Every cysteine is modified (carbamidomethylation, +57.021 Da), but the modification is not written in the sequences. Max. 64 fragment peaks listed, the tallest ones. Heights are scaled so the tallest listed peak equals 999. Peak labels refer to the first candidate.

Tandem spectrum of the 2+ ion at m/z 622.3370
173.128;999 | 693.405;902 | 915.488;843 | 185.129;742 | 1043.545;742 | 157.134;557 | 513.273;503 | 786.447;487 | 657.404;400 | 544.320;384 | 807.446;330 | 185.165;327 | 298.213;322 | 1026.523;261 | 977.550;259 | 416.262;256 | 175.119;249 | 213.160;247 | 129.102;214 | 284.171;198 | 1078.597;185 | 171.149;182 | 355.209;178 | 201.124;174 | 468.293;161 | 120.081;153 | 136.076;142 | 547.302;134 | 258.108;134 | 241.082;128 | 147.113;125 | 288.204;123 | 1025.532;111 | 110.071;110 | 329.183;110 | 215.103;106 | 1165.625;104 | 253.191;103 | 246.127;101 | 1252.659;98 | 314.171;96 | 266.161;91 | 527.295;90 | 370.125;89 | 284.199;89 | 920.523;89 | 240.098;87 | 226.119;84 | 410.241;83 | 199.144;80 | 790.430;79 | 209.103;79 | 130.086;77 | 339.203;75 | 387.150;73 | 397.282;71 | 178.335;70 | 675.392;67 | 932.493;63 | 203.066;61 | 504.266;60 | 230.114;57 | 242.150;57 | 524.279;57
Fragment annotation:
a2+ 173.128
y1+ 175.119
b2+ 201.124
QE-CO internal 230.114
QE-H2O internal 240.098
IQ internal 242.150
QE internal 258.108
y2+ 288.204
b3+ 329.183
QEE internal 387.150
y3+ 416.262
y8-H2O++ 513.273
y4-NH3+ 527.295
y4+ 544.320
y5+ 657.404
y6+ 786.447
y7+ 915.488
y8-H2O+ 1025.532
y8-NH3+ 1026.523
y8+ 1043.545
Candidate sequences: {"SIQEELQQLR": "99%"}
Mods: none | Formula: C52H90N16O19 | Calculated mass: 1242.6568 Da | Precursor mass error: +2.1 ppm | Intensity explained: 45% | Bond coverage: 8 of 9 | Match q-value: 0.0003 | Protein's organism: Homo sapiens | Observed mass: 1242.659 Da

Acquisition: Source organism: Homo sapiens. Sample conditions: strain: HEK293T; material: cells; genotype: control vector; treatment: control (empty vector); extract: anti-Flag immunoprecipitation. Protease for the digest: trypsin. Which instrument and fragmentation? Orbitrap Fusion Lumos and HCD.